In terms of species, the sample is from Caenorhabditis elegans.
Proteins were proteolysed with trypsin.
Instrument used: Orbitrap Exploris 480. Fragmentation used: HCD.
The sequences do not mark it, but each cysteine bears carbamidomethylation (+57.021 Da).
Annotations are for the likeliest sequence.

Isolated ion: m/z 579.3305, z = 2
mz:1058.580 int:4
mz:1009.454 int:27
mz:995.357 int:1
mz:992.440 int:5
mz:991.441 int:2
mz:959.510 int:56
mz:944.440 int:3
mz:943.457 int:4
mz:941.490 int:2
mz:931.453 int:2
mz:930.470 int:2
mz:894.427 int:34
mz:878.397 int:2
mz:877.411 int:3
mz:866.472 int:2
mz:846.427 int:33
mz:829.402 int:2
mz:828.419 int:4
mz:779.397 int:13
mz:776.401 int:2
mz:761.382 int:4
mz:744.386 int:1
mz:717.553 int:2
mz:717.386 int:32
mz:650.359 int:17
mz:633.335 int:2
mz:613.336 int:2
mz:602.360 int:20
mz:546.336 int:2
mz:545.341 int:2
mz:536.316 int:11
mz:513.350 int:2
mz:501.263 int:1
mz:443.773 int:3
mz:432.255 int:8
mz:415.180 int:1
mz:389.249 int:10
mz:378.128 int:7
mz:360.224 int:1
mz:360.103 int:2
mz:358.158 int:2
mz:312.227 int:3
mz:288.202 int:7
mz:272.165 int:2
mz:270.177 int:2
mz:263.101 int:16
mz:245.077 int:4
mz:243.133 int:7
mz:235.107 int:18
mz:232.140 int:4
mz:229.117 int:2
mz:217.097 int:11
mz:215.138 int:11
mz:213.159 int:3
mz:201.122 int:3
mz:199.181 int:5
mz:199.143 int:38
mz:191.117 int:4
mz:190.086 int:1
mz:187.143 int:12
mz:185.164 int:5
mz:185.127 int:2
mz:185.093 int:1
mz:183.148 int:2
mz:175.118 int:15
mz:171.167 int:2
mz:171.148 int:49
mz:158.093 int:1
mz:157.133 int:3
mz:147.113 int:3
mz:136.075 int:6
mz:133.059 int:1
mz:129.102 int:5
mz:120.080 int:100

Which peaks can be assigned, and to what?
[(175.118, "y1 +R"), (232.140, "y2 +G"), (432.255, "y4 +TV"), (545.341, "y5 +L"), (602.360, "y6 +G"), (717.386, "y7 +D"), (846.427, "y8 +E"), (959.510, "y9 +L"), (1058.580, "y10 +V"), (199.143, "b2 +VV"), (312.227, "b3 +L"), (158.093, "y1-NH3"), (828.419, "y8-H2O"), (829.402, "y8-NH3"), (171.148, "a2"), (185.164, "internal VL-CO"), (187.143, "internal LT-CO"), (201.122, "internal TV"), (213.159, "internal VL"), (215.138, "internal LT"), (243.133, "internal LE"), (245.077, "internal ED"), (358.158, "internal LED"), (415.180, "internal LEDG")]

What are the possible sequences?
VVLEDGLTVGR - 99%

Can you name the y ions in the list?
y1, y2, y4, y5, y6, y7, y8, y9 and y10.

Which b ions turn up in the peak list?
b2 and b3.

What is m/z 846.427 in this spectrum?
The identity of the m/z 846.427 peak is y8: the last 8 residues (EDGLTVGR), charge 1+.

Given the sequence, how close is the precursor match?
theoretical_mz=579.3299; error=+1.1 ppm.